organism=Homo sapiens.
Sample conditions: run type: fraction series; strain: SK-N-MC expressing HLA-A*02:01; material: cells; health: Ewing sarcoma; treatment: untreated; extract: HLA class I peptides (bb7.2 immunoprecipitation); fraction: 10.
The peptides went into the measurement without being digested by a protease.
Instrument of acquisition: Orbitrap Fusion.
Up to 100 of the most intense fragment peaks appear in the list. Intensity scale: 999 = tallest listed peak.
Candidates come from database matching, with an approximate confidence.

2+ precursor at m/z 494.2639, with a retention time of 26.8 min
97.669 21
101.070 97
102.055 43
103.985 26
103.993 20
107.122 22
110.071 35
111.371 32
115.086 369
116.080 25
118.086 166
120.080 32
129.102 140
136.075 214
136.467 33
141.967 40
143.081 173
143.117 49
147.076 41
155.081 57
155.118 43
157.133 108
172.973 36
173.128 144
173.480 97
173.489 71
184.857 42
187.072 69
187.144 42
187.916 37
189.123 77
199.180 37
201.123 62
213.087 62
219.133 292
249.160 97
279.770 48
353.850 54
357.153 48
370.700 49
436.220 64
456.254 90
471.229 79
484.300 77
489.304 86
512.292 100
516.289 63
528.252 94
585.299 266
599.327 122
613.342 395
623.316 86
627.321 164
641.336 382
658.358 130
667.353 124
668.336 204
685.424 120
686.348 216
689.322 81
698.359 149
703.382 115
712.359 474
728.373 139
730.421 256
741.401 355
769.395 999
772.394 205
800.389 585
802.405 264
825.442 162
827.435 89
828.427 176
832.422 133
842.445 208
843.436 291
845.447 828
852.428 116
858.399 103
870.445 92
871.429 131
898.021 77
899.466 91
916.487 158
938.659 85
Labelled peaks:
118.086	y1 +V
219.133	y2 +T
730.421	y7
845.447	y8 +D
916.487	y9 +A
143.081	b2 +AA
471.229	b5 +DGR
528.252	b6 +G
641.336	b7 +L
769.395	b8 +Q
870.445	b9 +T
201.123	y2-H2O
827.435	y8-H2O
828.427	y8-NH3
852.428	b9-H2O
115.086	a2
613.342	a7
741.401	a8
842.445	a9
101.070	Q immonium
Interpretation: AADGRGLQTV
Posterior probability: 0.99
Modified residues: none | Elemental formula: C40H70N14O15 | Share of listed intensity explained: 44% | Backbone bonds with an ion: 8 of 9 | Protein match: SNW domain-containing protein 1 (SNW1, Q13573) | Position in protein: 269-278 | Protein's organism: Homo sapiens | Observed mass: 986.513 Da